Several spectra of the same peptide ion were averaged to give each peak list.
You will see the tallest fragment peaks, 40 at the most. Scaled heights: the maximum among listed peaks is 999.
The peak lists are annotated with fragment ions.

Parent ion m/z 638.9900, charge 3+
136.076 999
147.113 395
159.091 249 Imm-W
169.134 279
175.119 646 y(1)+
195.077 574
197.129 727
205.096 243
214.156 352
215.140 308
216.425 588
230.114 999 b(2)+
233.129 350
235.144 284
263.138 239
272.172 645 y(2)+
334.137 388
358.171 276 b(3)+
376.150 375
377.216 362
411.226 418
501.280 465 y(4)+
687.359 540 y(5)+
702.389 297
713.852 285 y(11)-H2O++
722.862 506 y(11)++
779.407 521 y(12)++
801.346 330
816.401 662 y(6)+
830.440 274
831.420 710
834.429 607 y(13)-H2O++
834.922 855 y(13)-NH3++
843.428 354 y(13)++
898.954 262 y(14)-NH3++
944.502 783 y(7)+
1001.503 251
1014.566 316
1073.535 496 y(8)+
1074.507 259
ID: TQQIEELQ[Deamidated]KEWTQPR, probability 0.99
Modifications: deamidation on Q8 | Theoretical neutral mass: 1913.9483 Da | Share of listed intensity explained: 50% | Order taken from the database: T1-Q2, E5-L7, T12-Q13

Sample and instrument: Organism of origin: Escherichia coli. Ions fragmented via HCD.